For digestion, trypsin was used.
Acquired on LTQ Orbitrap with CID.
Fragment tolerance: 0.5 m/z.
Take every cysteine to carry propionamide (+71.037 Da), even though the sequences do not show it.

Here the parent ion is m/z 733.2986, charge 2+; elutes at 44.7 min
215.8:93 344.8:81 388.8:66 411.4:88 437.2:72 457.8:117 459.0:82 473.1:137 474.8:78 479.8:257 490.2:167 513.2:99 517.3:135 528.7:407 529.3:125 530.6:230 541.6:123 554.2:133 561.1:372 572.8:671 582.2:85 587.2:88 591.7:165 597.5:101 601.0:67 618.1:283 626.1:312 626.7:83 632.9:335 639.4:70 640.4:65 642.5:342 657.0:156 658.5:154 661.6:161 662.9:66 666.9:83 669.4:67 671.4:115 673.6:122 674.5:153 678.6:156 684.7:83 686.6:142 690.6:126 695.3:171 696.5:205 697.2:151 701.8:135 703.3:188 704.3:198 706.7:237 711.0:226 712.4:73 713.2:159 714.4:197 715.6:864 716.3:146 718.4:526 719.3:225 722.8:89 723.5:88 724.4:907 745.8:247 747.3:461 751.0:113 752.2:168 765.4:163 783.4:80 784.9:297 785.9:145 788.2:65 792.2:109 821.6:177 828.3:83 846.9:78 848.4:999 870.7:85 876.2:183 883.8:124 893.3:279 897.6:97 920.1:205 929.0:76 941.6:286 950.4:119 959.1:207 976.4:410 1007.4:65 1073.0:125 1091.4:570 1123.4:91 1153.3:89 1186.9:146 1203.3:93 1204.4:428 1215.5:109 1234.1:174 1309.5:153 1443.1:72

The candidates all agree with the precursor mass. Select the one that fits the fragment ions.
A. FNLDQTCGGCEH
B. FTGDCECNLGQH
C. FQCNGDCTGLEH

FNLDQTCGGCEH, candidate A. The counts of b and y ions that match are 13 for A, 1 for B and 0 for C.

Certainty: 0.99
Fragment ions: 473.1 -> b4-17, 490.2 -> b4, 618.1 -> b5, 724.4 -> precursor-18^2+, 747.3 -> y6, 848.4 -> y7, 893.3 -> b7, 950.4 -> b8, 976.4 -> y8, 1007.4 -> b9, 1091.4 -> y9, 1204.4 -> y10